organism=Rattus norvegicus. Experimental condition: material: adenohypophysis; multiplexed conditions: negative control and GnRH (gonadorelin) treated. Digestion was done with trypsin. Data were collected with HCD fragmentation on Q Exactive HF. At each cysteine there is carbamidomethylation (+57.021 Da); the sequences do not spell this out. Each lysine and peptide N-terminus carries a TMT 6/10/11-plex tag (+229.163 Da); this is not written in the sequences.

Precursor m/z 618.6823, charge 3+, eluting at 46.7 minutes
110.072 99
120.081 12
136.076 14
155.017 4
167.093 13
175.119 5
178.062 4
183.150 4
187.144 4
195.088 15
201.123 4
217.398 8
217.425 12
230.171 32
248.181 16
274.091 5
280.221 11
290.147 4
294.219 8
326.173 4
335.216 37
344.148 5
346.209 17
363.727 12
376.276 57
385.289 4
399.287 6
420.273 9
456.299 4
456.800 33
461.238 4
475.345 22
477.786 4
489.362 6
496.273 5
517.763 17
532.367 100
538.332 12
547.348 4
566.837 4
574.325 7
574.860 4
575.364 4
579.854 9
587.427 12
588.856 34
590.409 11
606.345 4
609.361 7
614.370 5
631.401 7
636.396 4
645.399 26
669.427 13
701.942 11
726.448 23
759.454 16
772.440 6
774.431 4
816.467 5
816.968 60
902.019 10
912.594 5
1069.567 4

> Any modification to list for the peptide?
The answer is no.

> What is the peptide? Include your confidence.
EHLYFDMVTIK (very high)

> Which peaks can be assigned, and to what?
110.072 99 immonium H
120.081 12 immonium F
136.076 14 immonium Y
155.017 4 none
167.093 13 none
175.119 5 none
178.062 4 none
183.150 4 none
187.144 4 none
195.088 15 none
201.123 4 none
217.398 8 none
217.425 12 none
230.171 32 tag ion
248.181 16 none
274.091 5 none
280.221 11 none
290.147 4 none
294.219 8 none
326.173 4 none
335.216 37 none
344.148 5 none
346.209 17 none
363.727 12 none
376.276 57 y1
385.289 4 none
399.287 6 none
420.273 9 none
456.299 4 none
456.800 33 none
461.238 4 none
475.345 22 none
477.786 4 none
489.362 6 y2
496.273 5 b2
517.763 17 b6²⁺
532.367 100 none
538.332 12 none
547.348 4 none
566.837 4 none
574.325 7 none
574.860 4 none
575.364 4 none
579.854 9 none
587.427 12 none
588.856 34 none
590.409 11 y3
606.345 4 none
609.361 7 b3
614.370 5 none
631.401 7 none
636.396 4 none
645.399 26 none
669.427 13 none
701.942 11 none
726.448 23 none
759.454 16 none
772.440 6 none
774.431 4 none
816.467 5 none
816.968 60 none
902.019 10 none
912.594 5 none
1069.567 4 none
Probable second peptide in the scan: KPIDYTILDDIGHGVK (4+), giving y2 475.345, y3 532.367, y4 669.427, y5 726.448, b4 912.594